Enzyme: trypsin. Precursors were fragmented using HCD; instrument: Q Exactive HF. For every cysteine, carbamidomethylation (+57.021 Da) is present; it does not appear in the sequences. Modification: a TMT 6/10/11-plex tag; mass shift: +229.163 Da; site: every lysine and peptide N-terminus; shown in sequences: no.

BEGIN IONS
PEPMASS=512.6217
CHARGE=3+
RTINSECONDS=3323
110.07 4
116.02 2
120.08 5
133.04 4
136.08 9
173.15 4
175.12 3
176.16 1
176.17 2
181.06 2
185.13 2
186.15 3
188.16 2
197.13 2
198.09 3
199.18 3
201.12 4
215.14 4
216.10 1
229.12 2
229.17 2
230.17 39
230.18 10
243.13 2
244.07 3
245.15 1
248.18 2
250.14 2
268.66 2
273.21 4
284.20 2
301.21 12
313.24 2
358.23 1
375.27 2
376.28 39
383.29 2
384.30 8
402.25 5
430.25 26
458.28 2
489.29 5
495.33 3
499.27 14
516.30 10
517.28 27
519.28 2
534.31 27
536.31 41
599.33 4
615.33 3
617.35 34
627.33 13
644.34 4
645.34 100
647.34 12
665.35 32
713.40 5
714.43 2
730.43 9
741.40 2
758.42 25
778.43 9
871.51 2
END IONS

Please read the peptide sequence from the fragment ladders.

Precursor neutral mass is 1534.843 Da (m/z 512.6217, charge state 3+).

y ions, from the C-terminus, starting at water plus a proton (19.018):
y1 376.28: +357.26 = K(+229.16)
y2 536.31: +160.03 = C(+57.02)
y3 665.35: +129.04 = E
y4 778.43: +113.08 = L/I
Gap from the last y ion to MH+: 757.42 = a gap of unknown composition

For the b series, read from the N-terminus and start from a proton (1.007):
b1 301.21: +300.20 = A with the terminal +229.16
b2 430.25: +129.04 = E
b3 517.28: +87.03 = S
b4 645.34: +128.06 = Q
b5 758.42: +113.08 = L/I
b6 871.51: +113.09 = L/I
Interval from the last b ion to the full peptide (MH+ less H2O): 646.33 = a gap of unknown composition

The peptide that matches is AESQLLECK, with a calculated mass of 1534.843 Da. Caveat: nothing in these steps tells L from I.

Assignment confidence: almost certain, 99%
Fragment assignments: 645.34 = b(4), 536.31 = y(2), 230.17 = tag ion, 376.28 = y(1), 617.35 = a(4), 665.35 = y(3), 517.28 = b(3), 430.25 = b(2), 758.42 = b(5), 499.27 = b(3)-18, 627.33 = b(4)-18, 647.34 = y(3)-18, 301.21 = b(1), 778.43 = y(4), 730.43 = a(5), 489.29 = a(3), 402.25 = a(2), 215.14 = internal-LE-28, 273.21 = a(1), 133.04 = imm(C(cam)), 198.09 = internal-SQ-18, 243.13 = internal-LE, 268.66 = y(2)^2+, 741.40 = b(5)-17, 519.28 = y(2)-17, 871.51 = b(6), 216.10 = internal-SQ